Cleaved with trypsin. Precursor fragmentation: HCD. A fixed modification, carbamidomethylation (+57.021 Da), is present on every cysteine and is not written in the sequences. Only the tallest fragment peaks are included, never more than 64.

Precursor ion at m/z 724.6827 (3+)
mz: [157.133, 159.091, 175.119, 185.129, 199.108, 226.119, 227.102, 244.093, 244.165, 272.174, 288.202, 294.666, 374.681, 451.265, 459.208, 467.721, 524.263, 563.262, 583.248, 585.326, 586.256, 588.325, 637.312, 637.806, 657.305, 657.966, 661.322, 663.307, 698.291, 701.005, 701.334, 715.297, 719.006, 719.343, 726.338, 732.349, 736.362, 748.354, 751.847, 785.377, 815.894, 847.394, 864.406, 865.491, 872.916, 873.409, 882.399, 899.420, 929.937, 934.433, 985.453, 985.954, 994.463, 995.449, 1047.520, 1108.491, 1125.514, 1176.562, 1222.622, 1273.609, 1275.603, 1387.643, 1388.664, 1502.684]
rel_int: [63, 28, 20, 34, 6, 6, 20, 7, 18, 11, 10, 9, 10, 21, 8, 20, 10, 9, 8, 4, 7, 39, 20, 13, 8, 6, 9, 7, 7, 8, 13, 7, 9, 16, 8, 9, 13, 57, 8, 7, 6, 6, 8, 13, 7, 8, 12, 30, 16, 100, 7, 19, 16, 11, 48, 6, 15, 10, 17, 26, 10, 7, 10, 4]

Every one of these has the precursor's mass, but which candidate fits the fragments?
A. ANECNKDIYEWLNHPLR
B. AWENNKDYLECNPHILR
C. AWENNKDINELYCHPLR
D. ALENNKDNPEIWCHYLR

D, which is ALENNKDNPEIWCHYLR. b and y ions with a match: 3 for A, 2 for B, 2 for C and 26 for D.

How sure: 99%
Annotation: 934.433 y6 | 157.133 a2 | 748.354 y5 | 1047.520 y7 | 588.325 y4 | 185.129 b2 | 899.420 b8 | 159.091 imm(W) | 1273.609 y9 | 451.265 y3 | 467.721 y6++ | 637.312 y9++ | 175.119 y1 | 227.102 int(PE) | 929.937 y14++ | 719.343 precursor-NH3+++ M+1 | 994.463 y15++ | 1125.514 b10 | 701.334 y16+++ M+1 | 882.399 b8-NH3 | 524.263 y7++ | 1176.562 y8 | 288.202 y2 | 374.681 y5++ | 719.006 precursor-NH3+++ | 294.666 y4++ | 563.262 b10++ | 751.847 y11++ | 701.005 y16+++ | 864.406 y13-NH3++ | 459.208 y6-NH3++ | 663.307 y15+++ | 985.453 y15-H2O++ | 244.093 int(EN) | 785.377 b7 | 872.916 y13++ | 1387.643 y10 | 199.108 int(PE-CO) | 815.894 y12++ | 1108.491 b10-NH3 | 1502.684 y11